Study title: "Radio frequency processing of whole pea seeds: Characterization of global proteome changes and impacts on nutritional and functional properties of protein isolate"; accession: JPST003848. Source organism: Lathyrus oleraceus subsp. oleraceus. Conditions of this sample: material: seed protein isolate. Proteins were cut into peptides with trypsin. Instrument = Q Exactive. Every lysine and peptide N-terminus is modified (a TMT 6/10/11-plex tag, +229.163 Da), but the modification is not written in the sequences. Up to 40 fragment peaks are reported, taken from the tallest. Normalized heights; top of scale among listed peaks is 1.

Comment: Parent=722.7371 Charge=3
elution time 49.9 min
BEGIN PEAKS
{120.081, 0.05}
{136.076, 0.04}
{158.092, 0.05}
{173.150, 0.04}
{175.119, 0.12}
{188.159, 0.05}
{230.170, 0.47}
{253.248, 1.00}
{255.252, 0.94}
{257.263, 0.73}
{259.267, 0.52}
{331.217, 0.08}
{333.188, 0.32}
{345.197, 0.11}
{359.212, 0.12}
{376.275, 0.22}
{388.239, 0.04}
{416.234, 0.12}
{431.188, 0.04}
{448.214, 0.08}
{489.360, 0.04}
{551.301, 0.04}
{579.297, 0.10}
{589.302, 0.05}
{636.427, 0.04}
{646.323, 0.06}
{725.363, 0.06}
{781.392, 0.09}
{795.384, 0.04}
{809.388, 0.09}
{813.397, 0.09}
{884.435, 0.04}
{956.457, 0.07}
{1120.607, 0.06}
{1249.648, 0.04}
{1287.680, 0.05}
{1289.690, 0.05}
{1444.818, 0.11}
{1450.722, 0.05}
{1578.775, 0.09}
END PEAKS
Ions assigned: 376.275 (y1 +K); 359.212 (b1 +E); 416.234 (b2 +G); 1120.607 (b6); 1249.648 (b7 +E); 725.363 (b9++ +AE); 1578.775 (b10 +E); 331.217 (a1); 388.239 (a2); 230.170 (tag ion)
Candidates:
1) EGMTKDEAEELVK (90%)
PTMs: only the fixed ones; Calculated mass: 2165.1858 Da; Error: +1.7 ppm; Backbone bonds with an ion: 7 of 12; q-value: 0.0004; Source protein: Proteasome subunit beta (KIW84_050865, A0A9D4WIJ8); Measured neutral mass: 2165.189 Da
Probably co-isolated: DAYFSAIDGTR (2+, m/z 722.87): 175.119 (y1); 333.188 (y3); 448.214 (y4); 579.297 (b3); 813.397 (b5); 884.435 (b6)